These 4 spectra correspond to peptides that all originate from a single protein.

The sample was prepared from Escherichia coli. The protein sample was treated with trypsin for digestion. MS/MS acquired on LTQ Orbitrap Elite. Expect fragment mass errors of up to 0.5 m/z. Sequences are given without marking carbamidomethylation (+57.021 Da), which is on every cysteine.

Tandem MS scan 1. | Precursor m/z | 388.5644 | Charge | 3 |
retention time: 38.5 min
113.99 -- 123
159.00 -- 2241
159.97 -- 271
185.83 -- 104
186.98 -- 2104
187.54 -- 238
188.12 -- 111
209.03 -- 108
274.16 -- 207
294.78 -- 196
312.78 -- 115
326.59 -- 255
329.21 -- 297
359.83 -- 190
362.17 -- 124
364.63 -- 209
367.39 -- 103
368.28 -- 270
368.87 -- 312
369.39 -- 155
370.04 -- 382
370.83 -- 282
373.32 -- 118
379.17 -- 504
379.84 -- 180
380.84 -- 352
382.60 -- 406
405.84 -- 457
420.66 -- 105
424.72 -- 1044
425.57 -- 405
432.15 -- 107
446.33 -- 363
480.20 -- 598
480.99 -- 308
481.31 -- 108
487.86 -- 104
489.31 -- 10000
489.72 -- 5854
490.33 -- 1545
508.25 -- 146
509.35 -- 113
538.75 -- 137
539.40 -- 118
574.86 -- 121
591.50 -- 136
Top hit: SVELVKAYVR [0.99]
Labelled peaks:
274.16,y2
368.28,y6^2+
424.72,y7^2+
489.31,y8^2+
186.98,b2
159.00,a2

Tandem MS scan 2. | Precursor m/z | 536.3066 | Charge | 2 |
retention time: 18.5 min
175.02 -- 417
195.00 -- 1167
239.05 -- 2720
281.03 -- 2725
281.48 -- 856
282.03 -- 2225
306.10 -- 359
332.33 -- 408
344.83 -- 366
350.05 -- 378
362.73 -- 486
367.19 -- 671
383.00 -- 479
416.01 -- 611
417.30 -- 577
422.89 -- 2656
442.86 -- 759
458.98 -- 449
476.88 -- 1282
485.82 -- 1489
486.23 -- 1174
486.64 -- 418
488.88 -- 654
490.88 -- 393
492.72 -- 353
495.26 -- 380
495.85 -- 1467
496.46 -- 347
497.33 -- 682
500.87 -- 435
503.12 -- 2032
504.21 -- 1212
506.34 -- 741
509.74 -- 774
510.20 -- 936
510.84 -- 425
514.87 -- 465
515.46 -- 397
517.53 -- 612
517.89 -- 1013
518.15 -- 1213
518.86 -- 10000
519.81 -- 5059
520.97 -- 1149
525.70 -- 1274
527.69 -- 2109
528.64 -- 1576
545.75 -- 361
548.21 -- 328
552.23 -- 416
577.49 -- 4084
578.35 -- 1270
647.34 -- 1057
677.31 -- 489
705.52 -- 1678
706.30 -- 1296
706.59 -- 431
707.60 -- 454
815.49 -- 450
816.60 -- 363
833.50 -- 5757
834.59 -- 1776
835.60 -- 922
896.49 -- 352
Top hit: THQKAFIAR [0.99]
Labelled peaks:
175.02,y1
506.34,y4
577.49,y5
705.52,y6
833.50,y7
417.30,y7^2+
485.82,y8^2+
239.05,b2
367.19,b3
495.26,b4
350.05,b3-NH3
548.21,b5-H2O
578.35,y5 iso1
834.59,y7 iso1

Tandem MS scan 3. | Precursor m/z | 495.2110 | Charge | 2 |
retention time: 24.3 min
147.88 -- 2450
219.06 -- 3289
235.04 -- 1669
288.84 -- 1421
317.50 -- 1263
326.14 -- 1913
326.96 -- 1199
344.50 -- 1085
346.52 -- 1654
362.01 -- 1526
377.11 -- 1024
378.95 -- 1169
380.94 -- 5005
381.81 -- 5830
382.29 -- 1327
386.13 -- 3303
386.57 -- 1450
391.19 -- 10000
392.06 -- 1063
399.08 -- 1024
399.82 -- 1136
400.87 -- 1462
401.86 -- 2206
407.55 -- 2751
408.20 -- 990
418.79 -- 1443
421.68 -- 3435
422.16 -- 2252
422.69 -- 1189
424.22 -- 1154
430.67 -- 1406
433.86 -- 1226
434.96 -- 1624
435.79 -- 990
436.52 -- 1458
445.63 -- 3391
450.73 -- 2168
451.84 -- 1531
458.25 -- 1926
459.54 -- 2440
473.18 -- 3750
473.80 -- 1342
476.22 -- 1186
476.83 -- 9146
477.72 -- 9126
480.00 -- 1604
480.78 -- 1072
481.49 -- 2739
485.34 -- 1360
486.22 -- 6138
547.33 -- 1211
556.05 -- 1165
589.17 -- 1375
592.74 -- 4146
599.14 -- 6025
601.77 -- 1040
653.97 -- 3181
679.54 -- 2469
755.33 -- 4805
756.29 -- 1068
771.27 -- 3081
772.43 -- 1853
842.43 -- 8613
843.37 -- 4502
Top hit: AYRYGCAE [0.99]
Labelled peaks:
147.88,y1
219.06,y2
378.95,y3
599.14,y5
755.33,y6
235.04,b2
391.19,b3
771.27,b6
386.13,b6^2+
842.43,b7
421.68,b7^2+
486.22,precursor-H2O^2+
392.06,b3 iso1
756.29,y6 iso1
772.43,b6 iso1
843.37,b7 iso1

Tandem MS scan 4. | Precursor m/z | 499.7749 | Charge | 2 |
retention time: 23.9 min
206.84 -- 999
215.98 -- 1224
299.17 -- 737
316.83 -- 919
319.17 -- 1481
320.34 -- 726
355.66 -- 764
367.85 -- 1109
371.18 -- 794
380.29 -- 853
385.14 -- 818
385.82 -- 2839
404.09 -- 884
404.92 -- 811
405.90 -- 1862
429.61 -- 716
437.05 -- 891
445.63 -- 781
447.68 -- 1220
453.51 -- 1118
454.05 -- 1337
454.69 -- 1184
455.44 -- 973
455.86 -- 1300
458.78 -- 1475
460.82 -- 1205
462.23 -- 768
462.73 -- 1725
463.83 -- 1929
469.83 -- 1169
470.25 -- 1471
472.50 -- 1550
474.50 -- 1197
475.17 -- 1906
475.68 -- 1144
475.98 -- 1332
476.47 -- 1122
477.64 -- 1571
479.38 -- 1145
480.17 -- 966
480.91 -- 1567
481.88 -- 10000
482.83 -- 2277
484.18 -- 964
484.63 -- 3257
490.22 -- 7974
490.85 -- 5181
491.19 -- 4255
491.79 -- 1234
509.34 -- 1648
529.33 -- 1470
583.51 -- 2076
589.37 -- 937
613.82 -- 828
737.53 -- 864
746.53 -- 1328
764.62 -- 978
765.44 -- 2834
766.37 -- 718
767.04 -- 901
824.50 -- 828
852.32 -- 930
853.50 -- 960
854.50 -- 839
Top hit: AYVRAGFSK [0.98]
Labelled peaks:
509.34,y5
764.62,y7
490.22,b4
765.44,b7
852.32,b8
462.23,a4
490.85,precursor-H2O^2+
766.37,b7 iso1

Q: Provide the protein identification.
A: D-tagatose-1,6-bisphosphate aldolase subunit GatZ (gatZ, Q8X7H4).

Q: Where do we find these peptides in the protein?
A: SVELVKAYVR (106-115), AYVRAGFSK (112-120), THQKAFIAR (199-207), AYRYGCAE (413-420).

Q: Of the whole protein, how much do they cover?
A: 32 out of 420 residues (8%).